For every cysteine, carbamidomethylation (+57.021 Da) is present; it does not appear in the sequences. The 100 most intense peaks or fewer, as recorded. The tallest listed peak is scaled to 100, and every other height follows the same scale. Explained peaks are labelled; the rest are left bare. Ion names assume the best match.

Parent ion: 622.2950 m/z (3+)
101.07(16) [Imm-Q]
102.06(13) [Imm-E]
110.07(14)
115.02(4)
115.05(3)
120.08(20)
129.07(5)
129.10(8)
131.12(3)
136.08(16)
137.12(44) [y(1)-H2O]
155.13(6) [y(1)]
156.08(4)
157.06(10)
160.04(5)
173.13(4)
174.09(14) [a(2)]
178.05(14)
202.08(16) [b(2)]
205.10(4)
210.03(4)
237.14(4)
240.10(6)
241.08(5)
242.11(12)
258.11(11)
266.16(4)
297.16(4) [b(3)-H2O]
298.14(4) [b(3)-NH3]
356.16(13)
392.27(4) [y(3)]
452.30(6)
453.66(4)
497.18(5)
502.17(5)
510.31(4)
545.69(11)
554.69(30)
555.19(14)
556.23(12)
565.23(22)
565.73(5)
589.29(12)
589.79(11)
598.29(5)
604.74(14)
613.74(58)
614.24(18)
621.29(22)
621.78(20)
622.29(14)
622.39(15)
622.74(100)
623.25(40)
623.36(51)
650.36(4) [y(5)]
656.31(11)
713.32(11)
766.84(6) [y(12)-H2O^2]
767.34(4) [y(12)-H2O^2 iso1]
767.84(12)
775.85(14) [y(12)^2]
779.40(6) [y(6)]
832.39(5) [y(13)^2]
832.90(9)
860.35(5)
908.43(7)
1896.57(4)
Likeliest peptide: NSLQEQQEEEEEAR(+10)K(+8) [0.95]
Mods: a heavy SILAC label on R14 and a heavy SILAC label on K15
Chemical formula: C61[13C]12H119N17[15N]6O33
Theoretical neutral mass: 1863.8565 Da
Precursor mass error: +3.6 ppm
Explained intensity: 18%
Cleavages seen: 6 of 14
Protein match: Myosin-10 (MYH10, P35580)

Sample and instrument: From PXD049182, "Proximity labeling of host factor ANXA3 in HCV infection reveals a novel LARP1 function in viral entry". Sample conditions: organism: Homo sapiens; hepatitis C virus; strain: Huh7.5; material: cell lysate streptavidin pull-down; extract: biotinylated proteins, streptavidin enrichment, in-gel trypsin digest. Protease for the digest: trypsin. Data were collected with HCD fragmentation on Q Exactive.